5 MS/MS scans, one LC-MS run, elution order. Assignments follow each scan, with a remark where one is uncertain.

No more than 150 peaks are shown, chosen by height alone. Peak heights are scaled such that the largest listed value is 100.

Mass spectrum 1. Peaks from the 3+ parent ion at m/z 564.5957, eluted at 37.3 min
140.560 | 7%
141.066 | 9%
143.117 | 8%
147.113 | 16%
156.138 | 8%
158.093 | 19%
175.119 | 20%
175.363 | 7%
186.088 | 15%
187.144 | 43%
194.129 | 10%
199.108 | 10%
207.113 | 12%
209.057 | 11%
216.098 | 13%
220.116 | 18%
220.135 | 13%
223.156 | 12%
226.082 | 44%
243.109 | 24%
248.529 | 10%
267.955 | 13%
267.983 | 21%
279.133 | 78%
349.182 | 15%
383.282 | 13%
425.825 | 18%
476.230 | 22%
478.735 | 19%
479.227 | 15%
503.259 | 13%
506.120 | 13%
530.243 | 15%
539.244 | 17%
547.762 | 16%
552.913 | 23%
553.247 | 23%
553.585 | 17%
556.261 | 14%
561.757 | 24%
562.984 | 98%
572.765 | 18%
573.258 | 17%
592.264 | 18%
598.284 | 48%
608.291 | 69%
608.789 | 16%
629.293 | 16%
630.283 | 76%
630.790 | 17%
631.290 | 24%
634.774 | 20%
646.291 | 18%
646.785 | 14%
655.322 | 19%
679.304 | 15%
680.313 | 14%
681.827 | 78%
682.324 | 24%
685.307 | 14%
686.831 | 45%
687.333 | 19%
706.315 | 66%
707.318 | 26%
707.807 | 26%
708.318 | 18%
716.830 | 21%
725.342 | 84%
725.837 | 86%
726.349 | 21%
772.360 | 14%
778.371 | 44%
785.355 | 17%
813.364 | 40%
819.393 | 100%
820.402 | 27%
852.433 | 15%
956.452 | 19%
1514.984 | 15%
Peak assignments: y1-NH3 = 158.093 | y1 = 175.119 | b2-NH3 = 226.082 | b2 = 243.109 | y3 = 349.182 | y8 2+ = 478.735 | b5-H2O = 530.243 | y10 2+ = 572.765 | y5 = 592.264 | y11 2+ = 608.291 | y11 2+ iso1 = 608.789 | y12 2+ = 681.827 | y12 2+ iso1 = 682.324 | y6 = 706.315 | y6 iso1 = 707.318 | y6 iso2 = 708.318 | y13-NH3 2+ = 716.830 | y13 2+ = 725.342 | y13 2+ iso1 = 725.837 | y7 = 819.393 | y7 iso1 = 820.402 | y8 = 956.452
Proposed peptide: NQSFASTHLNQN(+0.98)SSR (confidence 0.60); NQSFASTHLNQ(+0.98)NSSR (confidence 0.40)
Too few site-determining ions to place the modification firmly.
From protein: Kinesin-like protein KIF20A (KIF20A, O95235) | Location: 365-379

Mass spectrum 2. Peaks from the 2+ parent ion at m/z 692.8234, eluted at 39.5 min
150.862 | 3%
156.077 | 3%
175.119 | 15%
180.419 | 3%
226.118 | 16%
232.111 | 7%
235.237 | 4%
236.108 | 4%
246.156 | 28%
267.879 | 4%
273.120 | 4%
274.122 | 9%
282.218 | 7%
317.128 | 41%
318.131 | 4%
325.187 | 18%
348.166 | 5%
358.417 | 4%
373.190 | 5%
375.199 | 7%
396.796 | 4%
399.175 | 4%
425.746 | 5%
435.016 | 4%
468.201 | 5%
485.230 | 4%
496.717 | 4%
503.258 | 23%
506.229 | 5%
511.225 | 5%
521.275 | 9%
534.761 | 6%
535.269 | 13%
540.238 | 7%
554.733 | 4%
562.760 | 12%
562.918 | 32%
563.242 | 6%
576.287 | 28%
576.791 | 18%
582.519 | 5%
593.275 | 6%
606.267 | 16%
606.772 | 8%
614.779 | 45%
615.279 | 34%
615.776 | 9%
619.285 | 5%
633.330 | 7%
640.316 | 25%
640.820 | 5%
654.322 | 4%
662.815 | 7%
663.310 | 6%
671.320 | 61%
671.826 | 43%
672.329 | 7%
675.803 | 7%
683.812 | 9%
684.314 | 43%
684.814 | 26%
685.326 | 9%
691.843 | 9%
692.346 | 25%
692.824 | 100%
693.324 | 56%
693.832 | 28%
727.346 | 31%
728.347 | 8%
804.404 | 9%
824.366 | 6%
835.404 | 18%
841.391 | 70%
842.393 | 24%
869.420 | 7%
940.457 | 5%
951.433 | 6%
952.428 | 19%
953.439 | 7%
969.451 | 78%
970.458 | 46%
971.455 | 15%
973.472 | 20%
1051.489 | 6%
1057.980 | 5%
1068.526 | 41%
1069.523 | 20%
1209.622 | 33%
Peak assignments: y1 = 175.119 | y2 = 246.156 | b2 = 317.128 | b2 iso1 = 318.131 | y3 = 375.199 | y8 2+ = 485.230 | y4 = 503.258 | y9 2+ = 534.761 | y10-NH3 2+ = 606.267 | y10-NH3 2+ iso1 = 606.772 | y10 2+ = 614.779 | y10 2+ iso1 = 615.279 | y10 2+ iso2 = 615.776 | y5 = 640.316 | p-H2O 2+ = 683.812 | p-NH3 2+ = 684.314 | p-NH3 2+ iso1 = 684.814 | p 2+ = 692.824 | p 2+ iso1 = 693.324 | y6 = 727.346 | y6 iso1 = 728.347 | y7-NH3 = 824.366 | y7 = 841.391 | y7 iso1 = 842.393 | y8-H2O = 951.433 | y8-NH3 = 952.428 | y8-NH3 iso1 = 953.439 | y8 = 969.451 | y8 iso1 = 970.458 | y8 iso2 = 971.455 | y9-NH3 = 1051.489 | y9 = 1068.526 | y9 iso1 = 1069.523
Proposed peptide: (+43.01)-LC(+57.02)VQNSHQEAR (confidence 0.99)
Modified residues: carbamylation on the N-terminus and carbamidomethylation on C2 | From protein: Cleavage stimulation factor subunit 2 tau variant (CSTF2T, Q9H0L4) | Location: 149-159

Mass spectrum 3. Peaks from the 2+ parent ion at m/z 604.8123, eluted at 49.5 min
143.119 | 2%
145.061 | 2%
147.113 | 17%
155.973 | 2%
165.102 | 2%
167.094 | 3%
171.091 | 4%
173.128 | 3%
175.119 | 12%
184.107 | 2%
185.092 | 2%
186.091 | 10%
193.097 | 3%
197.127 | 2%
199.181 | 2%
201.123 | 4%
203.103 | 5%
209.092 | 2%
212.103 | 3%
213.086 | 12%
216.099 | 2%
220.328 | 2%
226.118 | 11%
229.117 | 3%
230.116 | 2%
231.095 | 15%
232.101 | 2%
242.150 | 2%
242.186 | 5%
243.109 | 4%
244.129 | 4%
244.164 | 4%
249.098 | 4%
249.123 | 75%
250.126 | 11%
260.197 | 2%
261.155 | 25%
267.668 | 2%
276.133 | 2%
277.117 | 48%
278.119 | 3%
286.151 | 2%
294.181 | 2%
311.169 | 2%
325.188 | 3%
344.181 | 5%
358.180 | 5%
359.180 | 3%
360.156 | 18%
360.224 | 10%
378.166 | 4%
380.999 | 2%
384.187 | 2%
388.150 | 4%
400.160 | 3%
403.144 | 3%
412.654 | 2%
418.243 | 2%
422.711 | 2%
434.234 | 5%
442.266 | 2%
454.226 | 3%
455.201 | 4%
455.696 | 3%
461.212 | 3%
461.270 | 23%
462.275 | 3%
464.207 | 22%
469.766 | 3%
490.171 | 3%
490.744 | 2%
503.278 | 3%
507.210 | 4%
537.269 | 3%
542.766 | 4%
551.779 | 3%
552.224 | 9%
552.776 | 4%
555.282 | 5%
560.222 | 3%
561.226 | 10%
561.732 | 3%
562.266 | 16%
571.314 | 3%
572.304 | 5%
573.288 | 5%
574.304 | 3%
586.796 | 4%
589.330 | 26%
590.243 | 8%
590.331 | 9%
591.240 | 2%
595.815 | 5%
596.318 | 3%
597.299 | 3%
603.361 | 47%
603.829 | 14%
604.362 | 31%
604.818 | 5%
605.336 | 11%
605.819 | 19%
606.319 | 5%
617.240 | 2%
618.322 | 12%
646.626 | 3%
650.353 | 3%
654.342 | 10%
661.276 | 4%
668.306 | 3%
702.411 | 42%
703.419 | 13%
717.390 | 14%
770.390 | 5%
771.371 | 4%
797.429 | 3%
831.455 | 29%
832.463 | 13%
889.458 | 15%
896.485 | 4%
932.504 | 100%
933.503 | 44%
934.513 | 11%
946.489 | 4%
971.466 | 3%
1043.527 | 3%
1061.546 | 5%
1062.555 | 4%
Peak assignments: y1 = 147.113 | int(TV-CO) = 173.128 | int(TV) = 201.123 | int(Q(+0.98)T-CO) = 203.103 | int(QT-H2O) = 212.103 | int(Q(+0.98)T-H2O) = 213.086 | int(QT) = 230.116 | int(Q(+0.98)T) = 231.095 | int(Q(+0.98)T) iso1 = 232.101 | int(IQ) = 242.150 | y2-NH3 = 244.129 | a2 = 249.123 | a2 iso1 = 250.126 | y2 = 261.155 | b2 = 277.117 | b2 iso1 = 278.119 | int(TEI) = 344.181 | b3-H2O = 360.156 | y3 = 360.224 | b3 = 378.166 | int(IQTV) = 442.266 | y4 = 461.270 | y4 iso1 = 462.275 | b4 = 507.210 | y5-H2O = 571.314 | y5-NH3 = 572.304 | y5 = 589.330 | y5 iso1 = 590.331 | y6 = 702.411 | y6 iso1 = 703.419 | y7 = 831.455 | y7 iso1 = 832.463 | y8 = 932.504 | y8 iso1 = 933.503 | y8 iso2 = 934.513 | y9-H2O = 1043.527 | y9 = 1061.546 | y9 iso1 = 1062.555
Proposed peptide: FQ(+0.98)TEIQTVNK (confidence 0.99)
Modified residues: deamidation on Q2 | From protein: Aspartate--tRNA ligase, cytoplasmic (DARS1, P14868) | Location: 321-330

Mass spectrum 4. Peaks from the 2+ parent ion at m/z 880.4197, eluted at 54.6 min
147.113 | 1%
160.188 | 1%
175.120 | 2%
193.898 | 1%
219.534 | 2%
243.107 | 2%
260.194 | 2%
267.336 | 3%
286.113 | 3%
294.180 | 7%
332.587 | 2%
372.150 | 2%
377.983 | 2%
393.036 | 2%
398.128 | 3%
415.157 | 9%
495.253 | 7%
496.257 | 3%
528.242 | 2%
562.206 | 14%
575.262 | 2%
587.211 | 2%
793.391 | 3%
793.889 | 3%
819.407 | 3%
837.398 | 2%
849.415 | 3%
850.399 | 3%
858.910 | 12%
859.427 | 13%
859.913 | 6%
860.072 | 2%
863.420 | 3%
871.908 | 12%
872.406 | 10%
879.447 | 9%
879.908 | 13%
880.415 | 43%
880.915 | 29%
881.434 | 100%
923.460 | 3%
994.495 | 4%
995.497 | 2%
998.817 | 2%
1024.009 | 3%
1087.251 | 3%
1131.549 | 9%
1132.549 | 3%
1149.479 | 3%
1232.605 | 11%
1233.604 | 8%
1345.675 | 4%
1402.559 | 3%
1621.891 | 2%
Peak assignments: y1 = 147.113 | b2 = 286.113 | y2 = 294.180 | b3-NH3 = 398.128 | b3 = 415.157 | y4 = 495.253 | y4 iso1 = 496.257 | b4 = 528.242 | y14-NH3 2+ = 793.391 | y14-NH3 2+ iso1 = 793.889 | b7 = 837.398 | p-NH3 2+ = 871.908 | p-NH3 2+ iso1 = 872.406 | p 2+ = 880.415 | p 2+ iso1 = 880.915 | y8 = 923.460 | y9 = 994.495 | y9 iso1 = 995.497 | y10 = 1131.549 | y10 iso1 = 1132.549 | b10-NH3 = 1149.479 | y11 = 1232.605 | y11 iso1 = 1233.604 | y12 = 1345.675
Proposed peptide: (+43.01)-NQQ(+0.98)ITHANNTVSNFK (confidence 0.90)
Modified residues: carbamylation on the N-terminus and deamidation on Q3 | From protein: Heat shock protein 105 kDa (HSPH1, Q92598) | Location: 54-68

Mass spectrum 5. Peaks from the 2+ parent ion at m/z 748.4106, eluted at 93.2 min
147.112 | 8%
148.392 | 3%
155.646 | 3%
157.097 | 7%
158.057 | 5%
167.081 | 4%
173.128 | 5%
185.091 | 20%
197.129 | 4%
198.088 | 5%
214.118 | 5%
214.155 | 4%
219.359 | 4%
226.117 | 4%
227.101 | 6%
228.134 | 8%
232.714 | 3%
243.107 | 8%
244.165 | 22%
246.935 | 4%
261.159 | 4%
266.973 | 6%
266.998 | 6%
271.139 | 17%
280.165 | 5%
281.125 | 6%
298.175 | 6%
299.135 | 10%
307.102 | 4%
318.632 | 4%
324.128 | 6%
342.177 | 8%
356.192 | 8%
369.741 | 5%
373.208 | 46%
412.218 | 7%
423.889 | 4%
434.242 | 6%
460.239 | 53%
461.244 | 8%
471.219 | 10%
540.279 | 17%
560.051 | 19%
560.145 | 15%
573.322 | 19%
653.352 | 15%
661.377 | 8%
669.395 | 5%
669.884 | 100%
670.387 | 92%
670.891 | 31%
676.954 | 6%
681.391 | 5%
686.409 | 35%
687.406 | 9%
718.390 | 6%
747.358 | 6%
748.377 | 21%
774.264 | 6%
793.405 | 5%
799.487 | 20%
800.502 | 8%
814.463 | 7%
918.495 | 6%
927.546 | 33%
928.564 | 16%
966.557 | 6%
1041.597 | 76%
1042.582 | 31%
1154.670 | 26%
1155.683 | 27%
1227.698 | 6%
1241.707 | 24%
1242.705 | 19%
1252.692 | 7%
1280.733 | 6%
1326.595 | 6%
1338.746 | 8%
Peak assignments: y1 = 147.112 | int(PS-CO) = 157.097 | b1 = 158.057 | int(PS-H2O) = 167.081 | int(PS) = 185.091 | int(PE) = 227.101 | int(IN) = 228.134 | int(NQ) = 243.107 | int(PSI-H2O) = 280.165 | int(PSI) = 298.175 | b3-H2O = 324.128 | int(INQ) = 356.192 | y3 = 373.208 | int(PSIN) = 412.218 | y4 = 460.239 | y4 iso1 = 461.244 | int(PSINQ) = 540.279 | y5 = 573.322 | y12-NH3 2+ = 661.377 | y12 2+ = 669.884 | y12 2+ iso1 = 670.387 | y12 2+ iso2 = 670.891 | y6 = 686.409 | y6 iso1 = 687.406 | y7 = 799.487 | y8 = 927.546 | y9 = 1041.597 | y10 = 1154.670 | y10 iso1 = 1155.683 | y11 = 1241.707 | y11 iso1 = 1242.705 | y12 = 1338.746
Proposed peptide: (+43.01)-NPSINQILLSPEK (confidence 0.99)
Modified residues: carbamylation on the N-terminus | From protein: Proteasome activator complex subunit 4 (PSME4, Q14997) | Location: 1112-1124

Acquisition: Source species: Homo sapiens. The study asks how much of the proteome change seen in cell-cycle-arrested human NB4 myeloid leukemia cells reflects arrest-specific stress rather than normal cell cycle regulation. Cells were arrested in G0/G1 by serum starvation, in S phase by hydroxyurea or in G2 by the CDK1 inhibitor RO-3306, in triplicate. Label-free proteomes were compared with each other and with an earlier elutriation dataset. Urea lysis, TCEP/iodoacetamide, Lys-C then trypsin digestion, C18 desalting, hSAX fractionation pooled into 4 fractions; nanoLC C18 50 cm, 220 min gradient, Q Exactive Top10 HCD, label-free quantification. Recorded for this sample: strain: NB4; material: cells; medium: RPMI-1640; method: label-free nanoLC-MS/MS, Q Exactive, Top10 HCD. The proteins had been digested by trypsin. Fragmentation | HCD.